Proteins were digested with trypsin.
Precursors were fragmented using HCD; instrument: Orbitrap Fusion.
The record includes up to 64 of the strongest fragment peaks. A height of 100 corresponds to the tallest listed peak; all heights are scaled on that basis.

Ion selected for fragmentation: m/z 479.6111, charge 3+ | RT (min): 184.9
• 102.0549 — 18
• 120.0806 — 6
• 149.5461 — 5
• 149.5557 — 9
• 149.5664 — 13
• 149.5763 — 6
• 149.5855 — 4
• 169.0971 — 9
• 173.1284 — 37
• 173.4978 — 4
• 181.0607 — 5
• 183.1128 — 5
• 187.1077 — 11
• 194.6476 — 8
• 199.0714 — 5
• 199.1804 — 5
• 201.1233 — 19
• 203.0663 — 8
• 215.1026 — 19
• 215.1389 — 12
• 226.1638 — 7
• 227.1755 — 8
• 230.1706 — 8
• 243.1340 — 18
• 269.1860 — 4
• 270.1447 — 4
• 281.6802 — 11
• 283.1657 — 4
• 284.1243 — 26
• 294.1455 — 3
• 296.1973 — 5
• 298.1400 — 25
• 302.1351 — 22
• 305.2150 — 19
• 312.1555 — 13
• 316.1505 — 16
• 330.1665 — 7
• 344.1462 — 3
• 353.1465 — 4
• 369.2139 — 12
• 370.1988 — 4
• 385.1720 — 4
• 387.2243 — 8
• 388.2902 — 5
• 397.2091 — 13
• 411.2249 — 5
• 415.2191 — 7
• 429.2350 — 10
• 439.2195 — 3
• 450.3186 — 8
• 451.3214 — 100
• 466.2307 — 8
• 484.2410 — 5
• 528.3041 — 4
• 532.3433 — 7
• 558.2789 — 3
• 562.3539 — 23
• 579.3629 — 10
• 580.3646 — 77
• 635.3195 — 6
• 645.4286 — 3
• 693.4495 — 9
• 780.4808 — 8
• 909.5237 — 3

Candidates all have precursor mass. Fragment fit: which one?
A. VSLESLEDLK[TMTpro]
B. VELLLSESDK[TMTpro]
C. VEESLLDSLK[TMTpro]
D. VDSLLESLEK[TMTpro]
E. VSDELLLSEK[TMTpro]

D, i.e. VDSLLESLEK[TMTpro]. Totals of matched b and y ions: 4 for A, 2 for B, 3 for C, 10 for D and 6 for E.

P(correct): 99%
Ions assigned:
451.3214 → y1+
580.3646 → y2+
173.1284 → SL-CO internal
284.1243 → b3-H2O+
298.1400 → DSL-H2O internal
562.3539 → y2-H2O+
302.1351 → b3+
305.2150 → whole tag
215.1026 → b2+
201.1233 → SL internal
102.0549 → imm(E)
243.1340 → LE internal
316.1505 → DSL internal
397.2091 → b4-H2O+
312.1555 → LES-H2O internal
215.1389 → LE-CO internal
187.1077 → a2+
281.6802 → y2-H2O++
429.2350 → DSLL internal
693.4495 → y3+
780.4808 → y4+
203.0663 → DS internal
227.1755 → LL internal
387.2243 → a4+
415.2191 → b4+
330.1665 → LES internal
226.1638 → y1++
199.1804 → LL-CO internal
183.1128 → SL-H2O internal
528.3041 → b5+
909.5237 → y5+